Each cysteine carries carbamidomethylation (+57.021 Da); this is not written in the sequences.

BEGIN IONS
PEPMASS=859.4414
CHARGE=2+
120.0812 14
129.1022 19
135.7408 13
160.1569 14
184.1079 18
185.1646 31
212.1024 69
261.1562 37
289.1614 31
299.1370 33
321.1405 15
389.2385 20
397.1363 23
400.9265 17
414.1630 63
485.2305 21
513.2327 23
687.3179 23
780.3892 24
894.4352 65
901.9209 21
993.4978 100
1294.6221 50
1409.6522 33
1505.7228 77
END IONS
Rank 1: IVPNSDVVNYENINK
Est. probability: 90%
Molecular formula: C75H120N20O26; Calculated mass: 1716.8683 Da; Explained intensity: 71%; Cleavages seen: 6 of 14; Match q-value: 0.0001; Protein: Uncharacterized protein LOC113501025 (LOC113501025, A0A7E5WBK5); Location: 59-73; Organism: Trichoplusia ni
Peaks accounted for:
129.1022: y1-18
184.1079: internal PN-28
185.1646: a2
212.1024: internal PN
261.1562: y2
299.1370: internal PNS
414.1630: internal PNSD
513.2327: internal PNSDV
780.3892: y6
894.4352: y7
993.4978: y8
1294.6221: y11
1505.7228: y13

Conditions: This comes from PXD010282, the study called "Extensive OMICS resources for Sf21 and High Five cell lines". The study covers Spodoptera frugiperda and Trichoplusia ni. Sample conditions: strain: High Five; material: cells; extract: tryptic peptides, high pH reversed-phase prefractionated; method: MaxQuant Andromeda peak list, HCD FTMS. The digest was prepared with trypsin. Processing: isotope clusters collapsed and converted to charge 1; other peaks left as measured.